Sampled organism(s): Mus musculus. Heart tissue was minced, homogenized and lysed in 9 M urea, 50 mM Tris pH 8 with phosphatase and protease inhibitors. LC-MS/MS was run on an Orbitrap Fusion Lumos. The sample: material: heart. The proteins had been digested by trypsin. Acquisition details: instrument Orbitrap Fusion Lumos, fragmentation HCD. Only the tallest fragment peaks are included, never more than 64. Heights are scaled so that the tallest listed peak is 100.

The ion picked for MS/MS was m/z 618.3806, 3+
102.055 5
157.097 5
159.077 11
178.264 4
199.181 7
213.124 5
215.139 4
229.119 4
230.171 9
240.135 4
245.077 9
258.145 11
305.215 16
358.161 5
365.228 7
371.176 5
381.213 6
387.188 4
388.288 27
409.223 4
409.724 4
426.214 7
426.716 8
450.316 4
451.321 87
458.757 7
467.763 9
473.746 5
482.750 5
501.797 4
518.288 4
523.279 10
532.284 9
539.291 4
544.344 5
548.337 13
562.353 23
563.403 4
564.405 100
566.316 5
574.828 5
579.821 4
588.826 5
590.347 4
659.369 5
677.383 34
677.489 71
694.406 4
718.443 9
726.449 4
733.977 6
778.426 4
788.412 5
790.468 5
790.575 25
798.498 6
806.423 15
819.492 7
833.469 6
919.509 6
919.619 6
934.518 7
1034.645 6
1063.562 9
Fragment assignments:
451.321 → y1
564.405 → y2
677.489 → y3
790.575 → y4
919.619 → y5
1034.645 → y6
733.977 → y7^2+
798.498 → y8^2+
159.077 → b2
258.145 → b3
387.188 → b4
819.492 → b5
934.518 → b6
467.763 → b6^2+
1063.562 → b7
532.284 → b7^2+
588.826 → b8^2+
240.135 → b3-18
458.757 → b6-18^2+
523.279 → b7-18^2+
579.821 → b8-18^2+
157.097 → internal GV
229.119 → internal VE
245.077 → internal DE
358.161 → internal DEI
544.344 → internal EK[TMTpro]-18
548.337 → internal K[TMTpro]D
562.353 → internal EK[TMTpro]
659.369 → internal EK[TMTpro]D-18
677.383 → internal EK[TMTpro]D
718.443 → internal GVEK[TMTpro]
790.468 → internal K[TMTpro]DEI
806.423 → internal EK[TMTpro]DE
102.055 → imm(E)
305.215 → tag ion
Candidate sequences:
1) TGVEK[TMTpro]DEIILK[TMTpro] (prob. 0.99)
Formula: C71[13C]14H147N15[15N]4O25
Theoretical neutral mass: 1852.1167 Da
From protein: Titin (Ttn, A2ASS6)
Location: 13462-13472
Protein's organism: Mus musculus
Precursor neutral mass: 1852.120 Da